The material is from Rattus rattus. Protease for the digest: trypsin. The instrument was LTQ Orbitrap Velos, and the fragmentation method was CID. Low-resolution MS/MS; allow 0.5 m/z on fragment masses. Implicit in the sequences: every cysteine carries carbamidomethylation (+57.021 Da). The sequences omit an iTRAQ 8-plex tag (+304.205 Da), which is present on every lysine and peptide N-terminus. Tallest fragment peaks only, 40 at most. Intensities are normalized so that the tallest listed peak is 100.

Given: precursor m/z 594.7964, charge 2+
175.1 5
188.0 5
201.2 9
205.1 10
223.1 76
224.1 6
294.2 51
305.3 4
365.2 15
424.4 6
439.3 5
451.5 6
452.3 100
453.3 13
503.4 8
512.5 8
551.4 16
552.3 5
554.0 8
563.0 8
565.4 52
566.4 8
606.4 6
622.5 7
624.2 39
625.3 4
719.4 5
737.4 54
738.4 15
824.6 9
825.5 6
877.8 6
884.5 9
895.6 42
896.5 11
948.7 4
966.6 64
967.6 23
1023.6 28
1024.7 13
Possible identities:
* FLGDSAAGM[Oxidation] 99%
Modified residues: oxidation on M9; Error: -1.4 ppm; Explained intensity: 83%; Cleavage: one end was not made by the enzyme
Fragment ions:
175.1 5 unknown
188.0 5 unknown
201.2 9 unknown
205.1 10 y2-H2O
223.1 76 y2
224.1 6 unknown
294.2 51 y3
305.3 4 unknown
365.2 15 y4
424.4 6 a1
439.3 5 unknown
451.5 6 unknown
452.3 100 b1 or y5
453.3 13 unknown
503.4 8 unknown
512.5 8 unknown
551.4 16 unknown
552.3 5 unknown
554.0 8 unknown
563.0 8 unknown
565.4 52 b2
566.4 8 b2 M+1
606.4 6 y7-H2O
622.5 7 b3
624.2 39 y7
625.3 4 y7 M+1
719.4 5 unknown
737.4 54 y8
738.4 15 y8 M+1
824.6 9 b5
825.5 6 unknown
877.8 6 unknown
884.5 9 unknown
895.6 42 b6
896.5 11 b6 M+1
948.7 4 b7-H2O
966.6 64 b7
967.6 23 b7 M+1
1023.6 28 b8
1024.7 13 b8 M+1